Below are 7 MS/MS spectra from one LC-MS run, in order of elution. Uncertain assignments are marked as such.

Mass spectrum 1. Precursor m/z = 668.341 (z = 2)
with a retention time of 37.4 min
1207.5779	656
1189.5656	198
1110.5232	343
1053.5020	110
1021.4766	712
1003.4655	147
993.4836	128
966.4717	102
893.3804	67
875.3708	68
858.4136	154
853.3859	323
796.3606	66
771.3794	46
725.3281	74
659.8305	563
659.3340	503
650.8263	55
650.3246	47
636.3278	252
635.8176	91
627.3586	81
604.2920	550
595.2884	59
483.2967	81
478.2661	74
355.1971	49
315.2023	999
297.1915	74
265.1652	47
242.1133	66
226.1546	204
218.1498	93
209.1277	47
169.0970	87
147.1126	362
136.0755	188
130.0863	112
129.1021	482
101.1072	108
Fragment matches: {"147.11": "y1+", "218.15": "y2+", "315.20": "y3+", "478.27": "y4+", "725.33": "y6+", "796.36": "y7+", "853.39": "y8+", "966.47": "y9+", "1053.50": "y10+", "1110.52": "y11+", "1207.58": "y12+", "604.29": "y12++", "226.15": "b2+", "483.30": "b5+", "771.38": "b8+", "858.41": "b9+", "1021.48": "b10+", "1189.57": "b12+", "595.29": "b12++", "129.10": "y1-H2O+", "130.09": "y1-NH3+", "297.19": "y3-H2O+", "209.13": "b2-NH3+", "265.17": "b3-H2O+", "1003.47": "b10-H2O+", "101.11": "a1+", "993.48": "a10+", "659.33": "prec-H2O++", "659.83": "prec-NH3++", "169.10": "internal-PA", "242.11": "internal-PGS", "355.20": "internal-PGSI", "136.08": "immonium Y"}
Peptide candidates: {"KPGSIGAC[+57.0215]SYPAK": "99%"}
Modified residues: carbamidomethylation on C8

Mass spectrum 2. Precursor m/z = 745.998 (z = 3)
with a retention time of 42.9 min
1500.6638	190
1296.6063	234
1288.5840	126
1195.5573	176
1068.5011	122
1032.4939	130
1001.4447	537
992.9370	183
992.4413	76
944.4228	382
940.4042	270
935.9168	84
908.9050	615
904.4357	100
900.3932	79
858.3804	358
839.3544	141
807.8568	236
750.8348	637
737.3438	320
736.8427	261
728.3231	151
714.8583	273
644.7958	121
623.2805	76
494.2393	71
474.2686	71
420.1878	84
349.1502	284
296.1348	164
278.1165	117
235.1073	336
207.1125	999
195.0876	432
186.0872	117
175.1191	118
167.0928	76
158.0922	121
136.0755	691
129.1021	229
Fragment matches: {"175.12": "y1+", "494.24": "y4+", "623.28": "y5+", "839.35": "y7+", "940.40": "y8+", "1068.50": "y9+", "1288.58": "y11+", "644.80": "y11++", "1500.66": "y13+", "750.83": "y13++", "807.86": "y14++", "858.38": "y15++", "908.91": "y16++", "944.42": "y17++", "1001.44": "y18++", "235.11": "b2+", "349.15": "b3+", "420.19": "b4+", "158.09": "y1-NH3+", "900.39": "y16-NH3++", "935.92": "y17-NH3++", "992.44": "y18-H2O++", "992.94": "y18-NH3++", "207.11": "a2+", "186.09": "internal-NA", "136.08": "immonium Y"}
Peptide candidates: {"AYNATTNPDGYKTSEESTMR": "99%"}
Modified residues: none
Apparently also in the isolation window: GHTYQDTVDAVER/2 at m/z 745.85, with b2+ 195.09, b3+ 296.13, y4+ 474.27, y8+ 904.44, y9+ 1032.49, y10+ 1195.56, y11+ 1296.61

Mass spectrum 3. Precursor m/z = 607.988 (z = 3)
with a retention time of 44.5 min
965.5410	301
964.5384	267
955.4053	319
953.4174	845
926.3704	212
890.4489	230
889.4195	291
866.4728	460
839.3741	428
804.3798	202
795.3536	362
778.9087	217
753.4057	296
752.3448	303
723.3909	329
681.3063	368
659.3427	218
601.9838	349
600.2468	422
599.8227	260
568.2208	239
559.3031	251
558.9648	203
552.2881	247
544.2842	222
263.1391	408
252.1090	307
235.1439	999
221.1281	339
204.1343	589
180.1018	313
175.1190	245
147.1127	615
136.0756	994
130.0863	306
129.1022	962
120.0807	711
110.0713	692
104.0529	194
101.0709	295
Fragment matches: {"147.11": "y1+", "204.13": "y2+", "659.34": "y12++", "723.39": "y13++", "558.96": "y15+++", "129.10": "y1-H2O+", "130.09": "y1-NH3+", "778.91": "y14-NH3++", "221.13": "a2+", "601.98": "prec-H2O+++", "101.07": "immonium Q", "110.07": "immonium H", "120.08": "immonium F", "136.08": "immonium Y", "559.30": "y15+++ iso1"}
Peptide candidates: {"FTQKLDQAHSVTYVGK": "90%"}
Modified residues: none
Apparently also in the isolation window: VYNSALNM[+15.9949]C[+57.0215]K/2 at m/z 608.28, with b2+ 263.14, y4+ 568.22, y5+ 681.31, y6+ 752.34, y7+ 839.37, y8+ 953.42

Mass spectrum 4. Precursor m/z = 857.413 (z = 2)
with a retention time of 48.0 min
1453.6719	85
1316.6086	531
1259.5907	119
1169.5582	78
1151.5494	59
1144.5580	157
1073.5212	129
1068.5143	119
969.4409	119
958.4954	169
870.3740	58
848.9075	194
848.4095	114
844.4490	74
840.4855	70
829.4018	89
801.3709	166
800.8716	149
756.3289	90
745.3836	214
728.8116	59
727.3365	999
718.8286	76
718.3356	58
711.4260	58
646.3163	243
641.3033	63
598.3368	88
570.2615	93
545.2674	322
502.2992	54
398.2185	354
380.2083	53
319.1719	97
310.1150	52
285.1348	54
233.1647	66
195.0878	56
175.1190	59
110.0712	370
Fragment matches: {"175.12": "y1+", "319.17": "y3+", "545.27": "y5+", "646.32": "y6+", "745.38": "y7+", "844.45": "y8+", "958.50": "y9+", "1073.52": "y10+", "1144.56": "y11+", "1259.59": "y12+", "1316.61": "y13+", "1453.67": "y14+", "727.34": "y14++", "800.87": "y15++", "398.22": "b3+", "570.26": "b5+", "641.30": "b6+", "756.33": "b7+", "870.37": "b8+", "969.44": "b9+", "1068.51": "b10+", "1169.56": "b11+", "718.83": "y14-NH3++", "380.21": "b3-H2O+", "1151.55": "b11-H2O+", "233.16": "a2+", "848.41": "prec-H2O++", "848.91": "prec-NH3++", "195.09": "internal-HG", "285.13": "internal-FH", "310.12": "internal-HGD", "110.07": "immonium H", "801.37": "y15++ iso1"}
Peptide candidates: {"IFHGDADNVVTPEGSR": "99%"}
Modified residues: none

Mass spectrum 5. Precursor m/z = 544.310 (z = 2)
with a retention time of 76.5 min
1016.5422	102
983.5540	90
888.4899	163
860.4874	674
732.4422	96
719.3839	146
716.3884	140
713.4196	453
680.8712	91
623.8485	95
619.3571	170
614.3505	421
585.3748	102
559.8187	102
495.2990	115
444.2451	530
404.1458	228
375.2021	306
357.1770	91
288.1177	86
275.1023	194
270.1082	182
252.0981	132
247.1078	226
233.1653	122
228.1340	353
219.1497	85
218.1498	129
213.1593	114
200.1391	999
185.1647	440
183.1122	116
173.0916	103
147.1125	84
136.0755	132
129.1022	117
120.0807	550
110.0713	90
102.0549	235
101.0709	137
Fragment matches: {"147.11": "y1+", "218.15": "y2+", "444.25": "y4+", "614.35": "y6+", "713.42": "y7+", "860.49": "y8+", "228.13": "b2+", "375.20": "b3+", "129.10": "y1-H2O+", "200.14": "a2+", "102.05": "immonium E", "120.08": "immonium F"}
Peptide candidates: {"NLFVGLPEAK": "99%"}
Modified residues: none

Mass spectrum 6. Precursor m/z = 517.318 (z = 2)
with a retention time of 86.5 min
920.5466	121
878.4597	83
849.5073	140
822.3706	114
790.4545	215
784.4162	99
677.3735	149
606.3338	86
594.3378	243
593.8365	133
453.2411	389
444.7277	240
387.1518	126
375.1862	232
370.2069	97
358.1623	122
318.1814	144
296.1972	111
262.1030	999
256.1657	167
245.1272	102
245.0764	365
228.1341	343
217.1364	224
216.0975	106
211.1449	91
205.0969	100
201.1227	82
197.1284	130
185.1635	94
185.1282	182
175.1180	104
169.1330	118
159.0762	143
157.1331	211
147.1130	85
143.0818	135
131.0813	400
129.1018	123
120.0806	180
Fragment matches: {"147.11": "y1+", "849.51": "y7+", "920.55": "y8+", "185.13": "b2+", "129.10": "y1-H2O+", "157.13": "a2+", "120.08": "immonium F"}
Peptide candidates: {"LAESLLFLK": "65%", "LAESLIFLK": "25%"}

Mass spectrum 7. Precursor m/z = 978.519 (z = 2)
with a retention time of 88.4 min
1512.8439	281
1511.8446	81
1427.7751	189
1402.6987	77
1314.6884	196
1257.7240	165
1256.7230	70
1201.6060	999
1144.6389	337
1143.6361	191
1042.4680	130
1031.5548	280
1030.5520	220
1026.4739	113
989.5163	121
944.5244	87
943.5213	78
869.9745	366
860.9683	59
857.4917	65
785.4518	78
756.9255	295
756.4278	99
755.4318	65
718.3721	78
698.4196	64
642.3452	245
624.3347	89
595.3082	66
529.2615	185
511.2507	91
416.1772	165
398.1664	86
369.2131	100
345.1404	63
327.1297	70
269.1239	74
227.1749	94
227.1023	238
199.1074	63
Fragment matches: {"718.37": "y7+", "989.52": "y10+", "1201.61": "y12+", "1314.69": "y13+", "1427.78": "y14+", "345.14": "b3+", "416.18": "b4+", "529.26": "b5+", "642.35": "b6+", "755.43": "b7+", "327.13": "b3-H2O+", "398.17": "b4-H2O+", "511.25": "b5-H2O+", "624.33": "b6-H2O+", "227.17": "internal-IL"}
Peptide candidates: {"ESQAILIPDASIGTDQLGK": "90%"}
Modified residues: none
Apparently also in the isolation window: SEPEPSAIISSASPILAER/2 at m/z 977.51, with y6+ 698.42, y7+ 785.45, y9+ 943.52, y10+ 1030.55, y11+ 1143.64, y12+ 1256.72, y15+ 1511.84

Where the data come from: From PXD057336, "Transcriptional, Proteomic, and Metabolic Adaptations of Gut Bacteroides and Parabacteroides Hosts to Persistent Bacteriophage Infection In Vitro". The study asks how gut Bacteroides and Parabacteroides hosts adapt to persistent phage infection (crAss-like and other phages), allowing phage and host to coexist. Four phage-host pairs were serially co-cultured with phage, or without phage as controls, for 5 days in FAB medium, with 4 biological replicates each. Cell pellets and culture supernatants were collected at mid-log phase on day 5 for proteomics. Enzyme: trypsin. Fragmentation was carried out by HCD, with Orbitrap Exploris 480 as the instrument.